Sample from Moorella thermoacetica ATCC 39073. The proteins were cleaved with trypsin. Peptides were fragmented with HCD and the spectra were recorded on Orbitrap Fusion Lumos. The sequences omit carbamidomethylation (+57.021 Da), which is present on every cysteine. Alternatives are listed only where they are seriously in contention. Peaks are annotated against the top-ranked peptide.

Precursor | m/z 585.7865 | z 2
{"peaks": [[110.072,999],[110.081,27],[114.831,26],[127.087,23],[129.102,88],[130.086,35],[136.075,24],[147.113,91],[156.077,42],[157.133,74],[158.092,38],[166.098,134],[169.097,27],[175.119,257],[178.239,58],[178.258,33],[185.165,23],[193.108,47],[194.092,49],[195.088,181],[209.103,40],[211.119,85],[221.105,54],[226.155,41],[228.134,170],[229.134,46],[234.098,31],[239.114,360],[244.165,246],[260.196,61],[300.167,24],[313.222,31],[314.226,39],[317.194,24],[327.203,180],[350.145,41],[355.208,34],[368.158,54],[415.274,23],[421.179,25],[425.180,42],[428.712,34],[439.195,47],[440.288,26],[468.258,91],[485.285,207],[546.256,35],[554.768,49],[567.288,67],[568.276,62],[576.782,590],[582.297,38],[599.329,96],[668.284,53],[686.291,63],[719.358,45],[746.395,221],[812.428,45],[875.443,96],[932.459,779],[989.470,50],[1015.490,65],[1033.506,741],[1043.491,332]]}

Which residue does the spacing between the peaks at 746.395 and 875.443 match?
Subtraction gives 129.048, which matches the residue mass of glutamate (E) (129.043).

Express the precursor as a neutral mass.
1169.558 Da, obtained as 2 × (m/z − 1.00728).

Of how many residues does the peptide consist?
Its length is 11 residues.

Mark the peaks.
110.072 H immonium | 158.092 y1-NH3 | 169.097 internal PA | 175.119 y1 | 211.119 a2 | 221.105 b2-H2O | 229.134 y2-NH3 | 239.114 b2 | 300.167 y6++ | 317.194 y3 | 425.180 b4 | 468.258 y5-NH3 | 485.285 y5 | 576.782 precursor-H2O++ | 582.297 y6-NH3 | 599.329 y6 | 668.284 b6-H2O | 686.291 b6 | 746.395 y7 | 875.443 y8 | 932.459 y9 | 1015.490 y10-H2O | 1033.506 y10

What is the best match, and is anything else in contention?
HTGEFNPAAAR
Est. probability: 99%

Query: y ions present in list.
y1, y3, y5, y6, y7, y8, y9 and y10.

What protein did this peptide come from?
4Fe-4S ferredoxin, iron-sulfur binding protein (Moth_0721, Q2RKK0), residues 26 to 36; the same sequence is also encoded elsewhere (other genes: 2).

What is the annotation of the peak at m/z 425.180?
At m/z 425.180: b4, corresponding to the first 4 residues (HTGE), charge 1+.

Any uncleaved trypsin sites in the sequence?
It has none.